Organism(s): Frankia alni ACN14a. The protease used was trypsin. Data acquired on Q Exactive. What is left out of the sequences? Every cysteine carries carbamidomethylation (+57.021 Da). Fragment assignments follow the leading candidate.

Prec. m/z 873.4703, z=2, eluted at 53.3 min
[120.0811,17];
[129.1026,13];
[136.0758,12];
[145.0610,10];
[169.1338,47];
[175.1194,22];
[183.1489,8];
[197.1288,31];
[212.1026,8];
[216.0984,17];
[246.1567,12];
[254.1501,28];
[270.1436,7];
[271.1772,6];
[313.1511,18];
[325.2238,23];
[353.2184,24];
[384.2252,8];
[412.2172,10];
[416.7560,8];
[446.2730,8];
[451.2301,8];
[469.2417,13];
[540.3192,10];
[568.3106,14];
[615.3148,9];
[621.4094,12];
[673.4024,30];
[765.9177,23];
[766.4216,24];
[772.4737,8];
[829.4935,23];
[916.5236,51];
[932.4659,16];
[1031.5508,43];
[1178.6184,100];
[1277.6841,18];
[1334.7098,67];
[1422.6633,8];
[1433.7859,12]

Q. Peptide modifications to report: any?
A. No.

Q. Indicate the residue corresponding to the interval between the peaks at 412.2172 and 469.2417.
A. The step is 57.0245; glycine (G) has residue mass 57.0215 and matches it.

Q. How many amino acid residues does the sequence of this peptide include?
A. The peptide is 19 residues long.

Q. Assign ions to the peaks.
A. 120.0811 (immonium F), 145.0610 (b2), 169.1338 (int PV-CO), 175.1194 (y1), 197.1288 (int PV), 216.0984 (b3), 246.1567 (y2), 254.1501 (int PVG), 313.1511 (b4), 353.2184 (int PVGV), 384.2252 (a5), 412.2172 (b5), 446.2730 (y4), 451.2301 (b6-H2O), 469.2417 (b6), 540.3192 (a7), 568.3106 (b7), 615.3148 (int PVGVFD), 673.4024 (y7), 765.9177 (y16^2+), 766.4216 (y16^2+ isotope), 772.4737 (y8), 829.4935 (y9), 916.5236 (y10), 1031.5508 (y11), 1178.6184 (y12), 1277.6841 (y13), 1334.7098 (y14), 1433.7859 (y15)

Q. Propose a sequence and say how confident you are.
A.
#1 SGAPVGVFDSGVGGLTVAR - high

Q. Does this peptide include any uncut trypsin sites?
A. None were missed.

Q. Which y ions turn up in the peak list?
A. y1, y2, y4, y7, y8, y9, y10, y11, y12, y13, y14, y15 and y16.